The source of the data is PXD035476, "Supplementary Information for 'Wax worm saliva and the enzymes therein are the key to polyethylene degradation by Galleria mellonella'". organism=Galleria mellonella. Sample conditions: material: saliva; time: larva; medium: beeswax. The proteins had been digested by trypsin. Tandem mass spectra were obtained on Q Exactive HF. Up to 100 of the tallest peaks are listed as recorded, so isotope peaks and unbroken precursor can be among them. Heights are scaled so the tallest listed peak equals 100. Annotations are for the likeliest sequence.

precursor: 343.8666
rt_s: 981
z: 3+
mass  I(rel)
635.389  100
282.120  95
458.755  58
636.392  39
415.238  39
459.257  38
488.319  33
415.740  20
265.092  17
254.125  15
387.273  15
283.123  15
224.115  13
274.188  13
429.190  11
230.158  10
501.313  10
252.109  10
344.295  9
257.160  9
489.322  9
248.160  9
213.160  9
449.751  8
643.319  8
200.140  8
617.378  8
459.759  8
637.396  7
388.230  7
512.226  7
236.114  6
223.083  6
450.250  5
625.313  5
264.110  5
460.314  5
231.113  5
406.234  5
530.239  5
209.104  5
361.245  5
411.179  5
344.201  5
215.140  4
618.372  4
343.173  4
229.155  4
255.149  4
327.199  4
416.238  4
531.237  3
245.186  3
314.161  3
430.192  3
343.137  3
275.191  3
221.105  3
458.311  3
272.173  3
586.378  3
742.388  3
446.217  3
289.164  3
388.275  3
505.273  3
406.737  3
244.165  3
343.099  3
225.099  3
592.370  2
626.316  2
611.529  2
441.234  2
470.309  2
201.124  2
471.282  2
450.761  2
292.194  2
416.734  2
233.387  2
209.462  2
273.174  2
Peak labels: y2 +VR 274.188; y3 +L 387.273; y4 +T 488.319; y5 +F 635.389; y6^2 +H(cam) 415.238; y7^2 +S 458.755; b2 +IS 201.124; b5 +H(cam)FT 643.319; y2-17 257.160; y4-18 470.309; y5-18 617.378; y6-18^2 406.234; y7-18^2 449.751; b5-18 625.313; int LV 213.160; int TL 215.140; int SH(cam)-28 254.125; int SH(cam)-18 264.110; int SH(cam) 282.120; int SH(cam)F-18 411.179; int SH(cam)F 429.190; int SH(cam)FT 530.239; y2 M+1 275.191; int SH(cam) M+1 283.123; y3 M+1 388.275; y6-18^2 M+1 406.737; y6^2 M+1 415.740; y6^2 M+2 416.238; int SH(cam)F M+1 430.192; y7-18^2 M+1 450.250; y7^2 M+1 459.257; y7^2 M+2 459.759; y4 M+1 489.322; b5-18 M+1 626.316; y5 M+1 636.392; y5 M+2 637.396
Possible peptides:
- ISH(cam)FTLVR (prob. 0.90)
Mods: carbamidomethylation on H3
Molecular formula: C47H76N14O12
Monoisotopic mass: 1028.5767 Da
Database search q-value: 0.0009
Precursor neutral mass: 1028.578 Da